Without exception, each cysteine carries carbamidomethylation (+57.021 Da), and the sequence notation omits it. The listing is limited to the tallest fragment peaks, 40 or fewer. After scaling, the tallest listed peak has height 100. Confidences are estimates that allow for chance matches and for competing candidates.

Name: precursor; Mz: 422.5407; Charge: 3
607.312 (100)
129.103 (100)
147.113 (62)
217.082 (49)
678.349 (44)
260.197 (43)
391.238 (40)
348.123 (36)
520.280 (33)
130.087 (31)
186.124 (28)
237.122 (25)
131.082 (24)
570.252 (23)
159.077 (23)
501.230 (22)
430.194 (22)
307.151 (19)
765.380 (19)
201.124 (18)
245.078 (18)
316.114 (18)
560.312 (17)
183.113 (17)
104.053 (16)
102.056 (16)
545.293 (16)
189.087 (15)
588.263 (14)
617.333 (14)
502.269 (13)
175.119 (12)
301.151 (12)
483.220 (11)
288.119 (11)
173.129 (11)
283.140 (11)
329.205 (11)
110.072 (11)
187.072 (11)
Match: GKDEASASEMLK, very high, 99%
Modified residues: none
Molecular formula: C51H88N14O21S
Monoisotopic mass: 1264.5969 Da
Error: +2.6 ppm
Share of listed intensity explained: 82%
Backbone bonds with an ion: 10 of 11
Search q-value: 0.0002
Source protein: Spectrin beta chain (LOC116290061, A0A6P8HCV3)
Residues: 1666-1677
Observed mass: 1264.600 Da
Annotation: 102.056 [immonium E], 104.053 [immonium M], 129.103 [y1-H2O], 130.087 [y1-NH3], 131.082 [internal-AS-CO], 147.113 [y1], 159.077 [internal-AS], 186.124 [b2], 189.087 [internal-SE-CO], 217.082 [internal-SE], 245.078 [internal-DE], 260.197 [y2], 283.140 [b3-H2O], 288.119 [internal-EAS], 301.151 [b3], 316.114 [internal-DEA], 348.123 [internal-SEM], 391.238 [y3], 430.194 [b4], 483.220 [b5-H2O], 501.230 [b5], 502.269 [y4-H2O], 520.280 [y4], 570.252 [b6-H2O], 588.263 [b6], 607.312 [y5], 678.349 [y6], 765.380 [y7]

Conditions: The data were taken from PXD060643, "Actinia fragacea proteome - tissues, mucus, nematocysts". The sample is from Actinia fragacea. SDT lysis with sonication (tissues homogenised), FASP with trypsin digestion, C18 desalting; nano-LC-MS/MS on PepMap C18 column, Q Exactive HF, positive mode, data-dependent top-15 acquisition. The sample: extract: SDT buffer protein extract, trypsin digest. The proteins had been digested by trypsin. Mass spectrometer Q Exactive HF, fragmentation HCD.